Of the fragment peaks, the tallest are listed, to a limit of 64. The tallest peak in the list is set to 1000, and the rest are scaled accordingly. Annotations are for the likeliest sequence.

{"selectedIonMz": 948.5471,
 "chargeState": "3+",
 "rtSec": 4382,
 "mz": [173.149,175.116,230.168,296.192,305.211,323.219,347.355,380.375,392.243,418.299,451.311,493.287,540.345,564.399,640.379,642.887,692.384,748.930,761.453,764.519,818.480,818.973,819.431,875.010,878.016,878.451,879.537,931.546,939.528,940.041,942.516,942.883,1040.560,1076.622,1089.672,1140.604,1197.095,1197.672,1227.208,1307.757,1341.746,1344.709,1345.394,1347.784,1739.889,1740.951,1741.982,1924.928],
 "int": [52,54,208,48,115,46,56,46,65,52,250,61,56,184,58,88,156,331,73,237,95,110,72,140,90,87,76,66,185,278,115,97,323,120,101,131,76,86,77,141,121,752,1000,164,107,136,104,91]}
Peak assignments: {"451.311": "y1", "564.399": "y2", "764.519": "y4", "879.537": "y5", "1089.672": "y7", "1347.784": "y10", "1076.622": "y17++", "392.243": "b1", "493.287": "b2", "692.384": "b4", "642.887": "b9++", "748.930": "b11++", "1040.560": "b17++", "1140.604": "b19++", "305.211": "intact tag"}
First choice: (+304.21)-STQAPLIIRPDSGNPLDTVLK(+304.21), 90%
Modified residues: a TMTpro tag on the N-terminus and a TMTpro tag on K21; Formula: C114[13C]14H217N29[15N]4O38; Precursor mass error: -7.7 ppm; Backbone bonds with an ion: 10 of 20; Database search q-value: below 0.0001; Neutral mass: 2842.619 Da; Stretches of unproven order: Q3-A4, P5-R9, P10-D11, S12-N14, P15-L16, T18-V19

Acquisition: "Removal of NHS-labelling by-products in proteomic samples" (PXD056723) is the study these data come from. The study's record names Homo sapiens and Bos taurus. Conditions of this sample: strain: Expi293; material: cell line tryptic peptides; treatment: Tris quench. Proteolytic enzyme: trypsin. The instrument in this experiment was Orbitrap Ascend; ions were fragmented by HCD.